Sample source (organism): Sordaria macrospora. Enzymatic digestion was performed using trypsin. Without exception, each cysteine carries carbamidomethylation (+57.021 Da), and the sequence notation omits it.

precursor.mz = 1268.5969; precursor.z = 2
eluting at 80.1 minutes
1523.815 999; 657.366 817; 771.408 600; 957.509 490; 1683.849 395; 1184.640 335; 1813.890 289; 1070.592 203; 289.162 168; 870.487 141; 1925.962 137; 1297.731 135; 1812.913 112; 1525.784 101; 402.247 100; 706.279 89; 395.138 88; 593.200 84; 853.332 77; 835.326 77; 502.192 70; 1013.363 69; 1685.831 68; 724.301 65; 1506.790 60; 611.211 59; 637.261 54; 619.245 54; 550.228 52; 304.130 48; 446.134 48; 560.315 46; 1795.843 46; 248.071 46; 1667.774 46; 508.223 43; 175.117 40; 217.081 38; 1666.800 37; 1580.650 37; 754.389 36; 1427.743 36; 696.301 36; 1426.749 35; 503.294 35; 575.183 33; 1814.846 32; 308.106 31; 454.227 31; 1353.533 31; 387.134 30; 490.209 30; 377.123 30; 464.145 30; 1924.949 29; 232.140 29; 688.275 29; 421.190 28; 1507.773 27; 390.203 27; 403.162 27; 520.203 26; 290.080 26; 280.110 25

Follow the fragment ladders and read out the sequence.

At charge 2+, a precursor m/z of 1268.5969 gives a neutral mass of 2535.179 Da.

y ladder as read from the C-terminus, with water plus a proton (19.018) as the base:
y1 175.117: +156.099 = R
y2 232.140: +57.023 = G
y3 289.162: +57.022 = G
y4 402.247: +113.085 = L/I
y5 503.294: +101.047 = T
y6 560.315: +57.021 = G
y7 657.366: +97.051 = P
y8 771.408: +114.042 = N
y9 870.487: +99.079 = V
y10 957.509: +87.022 = S
y11 1070.592: +113.083 = L/I
y12 1184.640: +114.048 = N
y13 1297.731: +113.091 = L/I
y15 1523.815: +226.084 = perhaps E + P (order unknown)
y16 1683.849: +160.034 = C(+57.02)
y18 1925.962: +242.113 = perhaps E + L/I, or N + Q (order unknown)
End of the y ladder to MH+: 610.22 = an open gap

The b series is read from the N-terminus and starts from a proton (1.007):
b2 217.081: +216.074 = perhaps D + T, or E + S (order unknown)
b4 464.145: +247.064 = perhaps C(+57.02) + S (order unknown)
b5 611.211: +147.066 = F
b6 724.301: +113.090 = L/I
b7 853.332: +129.031 = E
b8 1013.363: +160.031 = C(+57.02)

Partial sequence: <gap 216.074><gap 247.064>FLEC<gap 226.084>LNLSVNPGTLGGR. Each L may be isoleucine.

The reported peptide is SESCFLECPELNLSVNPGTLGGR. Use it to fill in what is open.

216.074 = SE (calculated 216.075)
247.064 = SC[Carbamidomethyl] (calculated 247.063)
226.084 = PE (calculated 226.095)
Whole peptide: calculated 2535.173 Da, measured 2535.179.

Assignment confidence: confident, 99%
Interpreted peaks:
175.12,y1
217.08,b2
232.14,y2
248.07,internal SC
280.11,internal CF-CO
289.16,y3
290.08,internal EC
308.11,internal CF
387.13,internal ECP
390.20,internal FLE
395.14,internal SCF
402.25,y4
403.16,internal LEC
421.19,internal CFL
446.13,b4-H2O
454.23,internal PELN
464.15,b4
503.29,y5
508.22,internal SCFL
560.32,y6
593.20,b5-H2O
611.21,b5
657.37,y7
696.30,a6
706.28,b6-H2O
724.30,b6
754.39,y8-NH3
771.41,y8
835.33,b7-H2O
853.33,b7
870.49,y9
957.51,y10
1013.36,b8
1070.59,y11
1184.64,y12
1297.73,y13
1426.75,y14
1427.74,y14 isotope
1506.79,y15-NH3
1523.82,y15
1666.80,y16-NH3
1683.85,y16
1795.84,y17-NH3
1812.91,y17
1925.96,y18